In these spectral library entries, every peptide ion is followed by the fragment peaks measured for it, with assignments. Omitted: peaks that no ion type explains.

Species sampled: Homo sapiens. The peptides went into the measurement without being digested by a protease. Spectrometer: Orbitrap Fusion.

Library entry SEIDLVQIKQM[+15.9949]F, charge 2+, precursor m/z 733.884
101.071: 6 (imm. Q)
120.081: 8 (imm. F)
189.087: 35 (a2)
217.082: 100 (b2)
228.135: 27 (int. VQ)
229.118: 33 (int. ID)
242.187: 15 (int. IK)
313.122: 9 (y2)
328.186: 11 (int. DLV)
330.166: 13 (b3)
427.185: 20 (b4-H2O)
445.193: 52 (b4)
505.277: 20 (b9-NH3++)
540.267: 21 (b5-H2O)
558.277: 14 (b5)
569.277: 64 (y4)
682.356: 17 (y5)
793.392: 34 (y6-NH3)
810.419: 42 (y6)
909.490: 35 (y7)
1137.602: 14 (y9)
Certainty: 0.99